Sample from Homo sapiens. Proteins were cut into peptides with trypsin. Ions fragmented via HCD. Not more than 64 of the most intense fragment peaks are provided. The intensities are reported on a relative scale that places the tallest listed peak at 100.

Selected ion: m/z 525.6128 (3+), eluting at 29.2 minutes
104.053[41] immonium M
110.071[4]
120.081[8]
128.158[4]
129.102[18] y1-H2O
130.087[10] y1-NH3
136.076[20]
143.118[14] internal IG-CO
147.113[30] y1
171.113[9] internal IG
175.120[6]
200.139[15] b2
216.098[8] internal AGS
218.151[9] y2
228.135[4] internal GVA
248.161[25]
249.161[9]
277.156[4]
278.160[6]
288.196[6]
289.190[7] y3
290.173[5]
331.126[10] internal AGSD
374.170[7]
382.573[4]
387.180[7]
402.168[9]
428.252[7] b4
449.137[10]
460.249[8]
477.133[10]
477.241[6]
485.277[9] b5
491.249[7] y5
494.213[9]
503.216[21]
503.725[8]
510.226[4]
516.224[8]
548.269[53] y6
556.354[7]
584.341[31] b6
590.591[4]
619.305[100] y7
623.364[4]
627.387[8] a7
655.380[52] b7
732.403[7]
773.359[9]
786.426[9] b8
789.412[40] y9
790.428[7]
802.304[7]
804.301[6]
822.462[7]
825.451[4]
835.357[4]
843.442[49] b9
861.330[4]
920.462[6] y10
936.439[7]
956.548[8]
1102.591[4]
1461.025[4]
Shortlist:
1. KADIGVAMGIAGSDAAK, very strong
Modified residues: none | Calculated monoisotopic mass: 1573.8134 Da | Error: +2.0 ppm | Intensity explained: 64% | Bond coverage: 13 of 16 | Protein's organism: Homo sapiens | Residues the ladder does not order: K1-A2, D3-I4, S13-D14